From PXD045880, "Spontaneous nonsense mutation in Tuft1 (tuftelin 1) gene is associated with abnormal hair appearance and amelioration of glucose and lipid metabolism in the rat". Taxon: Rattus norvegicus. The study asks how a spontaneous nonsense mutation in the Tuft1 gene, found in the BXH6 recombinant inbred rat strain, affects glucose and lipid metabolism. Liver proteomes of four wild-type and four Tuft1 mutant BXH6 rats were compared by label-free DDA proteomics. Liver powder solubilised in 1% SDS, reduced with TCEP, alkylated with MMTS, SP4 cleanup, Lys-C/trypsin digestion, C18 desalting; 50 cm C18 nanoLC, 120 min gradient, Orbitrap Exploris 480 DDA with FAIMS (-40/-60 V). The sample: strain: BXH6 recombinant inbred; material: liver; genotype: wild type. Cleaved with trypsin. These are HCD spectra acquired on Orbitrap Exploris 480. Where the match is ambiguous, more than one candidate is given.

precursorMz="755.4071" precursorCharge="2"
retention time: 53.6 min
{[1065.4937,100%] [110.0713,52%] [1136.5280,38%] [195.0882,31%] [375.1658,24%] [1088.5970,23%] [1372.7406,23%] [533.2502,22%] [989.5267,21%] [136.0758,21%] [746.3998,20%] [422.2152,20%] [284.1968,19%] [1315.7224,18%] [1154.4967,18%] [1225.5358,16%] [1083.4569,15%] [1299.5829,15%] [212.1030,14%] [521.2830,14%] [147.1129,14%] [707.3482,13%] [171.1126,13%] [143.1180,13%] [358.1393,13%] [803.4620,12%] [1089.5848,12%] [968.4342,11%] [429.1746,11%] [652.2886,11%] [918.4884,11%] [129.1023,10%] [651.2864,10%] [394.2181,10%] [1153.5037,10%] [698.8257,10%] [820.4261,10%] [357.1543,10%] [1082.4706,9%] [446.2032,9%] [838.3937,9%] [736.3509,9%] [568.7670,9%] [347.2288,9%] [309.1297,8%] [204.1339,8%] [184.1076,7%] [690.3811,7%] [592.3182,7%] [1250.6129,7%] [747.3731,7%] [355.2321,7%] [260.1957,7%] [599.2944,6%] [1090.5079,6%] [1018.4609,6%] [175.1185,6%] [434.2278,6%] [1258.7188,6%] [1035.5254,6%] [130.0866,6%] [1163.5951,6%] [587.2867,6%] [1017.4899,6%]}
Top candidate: HGGGIVADLSQQSLK
Probability correct: 99%
Theoretical neutral mass: 1508.7947 Da
Matched intensity: 41%
Bonds covered: 12 of 14
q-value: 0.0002
Neutral mass: 1508.800 Da
Peak assignments:
{[1065.4937,100%] [?] [110.0713,52%] [imm. H] [1136.5280,38%] [?] [195.0882,31%] [b2] [375.1658,24%] [?] [1088.5970,23%] [y10] [1372.7406,23%] [y14] [533.2502,22%] [?] [989.5267,21%] [y9] [136.0758,21%] [?] [746.3998,20%] [p-H2O++] [422.2152,20%] [b5] [284.1968,19%] [int IVA] [1315.7224,18%] [y13] [1154.4967,18%] [?] [1225.5358,16%] [?] [1083.4569,15%] [?] [1299.5829,15%] [?] [212.1030,14%] [?] [521.2830,14%] [b6] [147.1129,14%] [y1] [707.3482,13%] [b8] [171.1126,13%] [?] [143.1180,13%] [?] [358.1393,13%] [?] [803.4620,12%] [y7] [1089.5848,12%] [?] [968.4342,11%] [?] [429.1746,11%] [?] [652.2886,11%] [?] [918.4884,11%] [y8] [129.1023,10%] [y1-H2O] [651.2864,10%] [?] [394.2181,10%] [a5] [1153.5037,10%] [?] [698.8257,10%] [?] [820.4261,10%] [b9] [357.1543,10%] [?] [1082.4706,9%] [?] [446.2032,9%] [?] [838.3937,9%] [?] [736.3509,9%] [?] [568.7670,9%] [?] [347.2288,9%] [y3] [309.1297,8%] [b4] [204.1339,8%] [?] [184.1076,7%] [?] [690.3811,7%] [y6] [592.3182,7%] [b7] [1250.6129,7%] [b13] [747.3731,7%] [?] [355.2321,7%] [?] [260.1957,7%] [y2] [599.2944,6%] [?] [1090.5079,6%] [?] [1018.4609,6%] [?] [175.1185,6%] [?] [434.2278,6%] [?] [1258.7188,6%] [?] [1035.5254,6%] [b11] [130.0866,6%] [y1-NH3] [1163.5951,6%] [?] [587.2867,6%] [?] [1017.4899,6%] [?]}
Apparently also in the isolation window: NPYAPTMHFNYR [z=2] - y1 (175.1185) | b2 (212.1030) | b3 (375.1658) | b4 (446.2032) | y4 (599.2944) | y5 (736.3509) | y8 (1065.4937) | y9 (1136.5280)